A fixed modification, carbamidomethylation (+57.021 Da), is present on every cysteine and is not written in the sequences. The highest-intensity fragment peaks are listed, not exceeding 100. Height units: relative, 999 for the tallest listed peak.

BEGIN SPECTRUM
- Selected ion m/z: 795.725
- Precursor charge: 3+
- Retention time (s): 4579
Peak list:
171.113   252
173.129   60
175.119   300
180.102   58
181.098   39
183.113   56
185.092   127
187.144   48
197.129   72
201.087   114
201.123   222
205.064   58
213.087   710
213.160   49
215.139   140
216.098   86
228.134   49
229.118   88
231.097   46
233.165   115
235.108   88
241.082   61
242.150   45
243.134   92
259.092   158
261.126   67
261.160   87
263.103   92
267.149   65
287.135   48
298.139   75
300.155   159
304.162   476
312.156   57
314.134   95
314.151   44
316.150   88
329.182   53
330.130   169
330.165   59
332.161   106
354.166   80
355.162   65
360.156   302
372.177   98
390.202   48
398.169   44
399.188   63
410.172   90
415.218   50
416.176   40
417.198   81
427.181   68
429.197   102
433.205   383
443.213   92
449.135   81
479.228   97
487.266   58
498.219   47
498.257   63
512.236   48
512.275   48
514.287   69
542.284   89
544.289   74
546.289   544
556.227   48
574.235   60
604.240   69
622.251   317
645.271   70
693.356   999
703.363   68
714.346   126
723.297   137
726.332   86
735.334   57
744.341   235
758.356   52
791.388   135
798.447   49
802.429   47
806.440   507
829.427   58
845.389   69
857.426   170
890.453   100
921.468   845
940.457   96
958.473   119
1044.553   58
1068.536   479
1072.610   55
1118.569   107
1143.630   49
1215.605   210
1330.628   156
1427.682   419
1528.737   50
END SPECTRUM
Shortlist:
1) VAQ[+0.9840]ELSDITPDFFDIFIEER	0.99
Modified residues: deamidation on Q3; Chemical formula: C109H161N23O37; Calculated mass: 2384.1424 Da; Intensity explained: 80%; Cleavages seen: 17 of 19; Organism: Coprothermobacter proteolyticus; Precursor neutral mass: 2384.153 Da
Peak identities: 175.119: y1, 304.162: y2, 433.205: y3, 546.289: y4, 693.356: y5, 806.440: y6, 921.468: y7, 1068.536: y8, 1215.605: y9, 1330.628: y10, 1427.682: y11, 714.346: y11 2+, 1528.737: y12, 171.113: b2, 300.155: b3, 429.197: b4, 542.284: b5, 744.341: b7, 857.426: b8, 958.473: b9, 287.135: y2-NH3, 416.176: y3-NH3, 726.332: b7-H2O, 940.457: b9-H2O, 514.287: a5, 829.427: a8, 173.129: internal-LS-CO, 183.113: internal-LS-H2O, 185.092: internal-PD-CO, 187.144: internal-IT-CO, 197.129: internal-IT-H2O, 201.087: internal-AQ[+0.9840], 201.123: internal-LS, 213.087: internal-PD, 215.139: internal-IT, 229.118: internal-DI, 231.097: internal-Q[+0.9840]E-CO, 233.165: internal-IF-CO, 235.108: internal-DF-CO, 241.082: internal-Q[+0.9840]E-H2O, 243.134: internal-EL, 259.092: internal-Q[+0.9840]E, 261.160: internal-IF, 263.103: internal-DF, 298.139: internal-LSD-H2O, 312.156: internal-ELS-H2O, 314.134: internal-TPD, 316.150: internal-LSD, 330.130: internal-AQ[+0.9840]E, 330.165: internal-ELS, 354.166: internal-Q[+0.9840]EL-H2O, 360.156: internal-PDF, 372.177: internal-Q[+0.9840]EL, 390.202: internal-FIE, 410.172: internal-DFF, 417.198: internal-SDIT, 443.213: internal-AQ[+0.9840]EL, 622.251: internal-PDFFD, 735.334: internal-PDFFDI

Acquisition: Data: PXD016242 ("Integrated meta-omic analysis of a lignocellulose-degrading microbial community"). Recorded for this sample: organism: SEM1b microbial consortium (Ruminiclostridium thermocellum, Coprothermobacter proteolyticus, Methanothermobacter thermautotrophicus and others); material: cells from culture; medium: spruce cellulose medium; time: 23 h. Proteins were subjected to digestion with trypsin. Peptides were fragmented with HCD and the spectra were recorded on Q Exactive.